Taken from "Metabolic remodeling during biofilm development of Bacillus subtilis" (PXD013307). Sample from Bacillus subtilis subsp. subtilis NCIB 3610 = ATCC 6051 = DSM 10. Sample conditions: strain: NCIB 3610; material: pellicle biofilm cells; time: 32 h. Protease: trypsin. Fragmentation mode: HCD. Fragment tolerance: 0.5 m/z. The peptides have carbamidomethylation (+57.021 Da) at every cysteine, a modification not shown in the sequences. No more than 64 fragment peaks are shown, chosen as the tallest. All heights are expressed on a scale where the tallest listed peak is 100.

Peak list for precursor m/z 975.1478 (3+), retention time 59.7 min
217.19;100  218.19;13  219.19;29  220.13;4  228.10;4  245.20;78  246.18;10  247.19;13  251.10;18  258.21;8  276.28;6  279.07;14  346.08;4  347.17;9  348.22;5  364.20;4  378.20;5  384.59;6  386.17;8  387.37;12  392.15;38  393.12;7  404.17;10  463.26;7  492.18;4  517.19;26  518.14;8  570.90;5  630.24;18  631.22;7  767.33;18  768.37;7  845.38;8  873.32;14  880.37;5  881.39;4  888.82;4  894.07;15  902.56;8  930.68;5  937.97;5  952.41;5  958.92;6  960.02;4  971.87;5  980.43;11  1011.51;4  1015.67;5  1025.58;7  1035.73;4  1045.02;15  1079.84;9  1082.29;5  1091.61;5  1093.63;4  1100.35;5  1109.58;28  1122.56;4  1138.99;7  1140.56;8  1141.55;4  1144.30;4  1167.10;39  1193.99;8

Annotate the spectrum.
[(404.17, "y_3 +QEK"), (517.19, "y_4 +L"), (630.24, "y_5 +L"), (767.33, "y_6 +H"), (880.37, "y_7 +L"), (1011.51, "y_8 +M"), (1140.56, "y_9 +E"), (873.32, "y_14^2"), (980.43, "y_16^2 +VD"), (1045.02, "y_17^2 +E"), (894.07, "y_22^3"), (245.20, "b_2 +IM"), (392.15, "b_3 +F"), (386.17, "y_3-H2O"), (1122.56, "y_9-H2O"), (217.19, "a_2"), (364.20, "a_3"), (393.12, "b_3 iso1"), (518.14, "y_4 iso1"), (631.22, "y_5 iso1"), (768.37, "y_6 iso1"), (1141.55, "y_9 iso1")]

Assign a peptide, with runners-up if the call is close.
IMFVTDEEVDRLYGDEMLHLLQEK (prob. 0.99)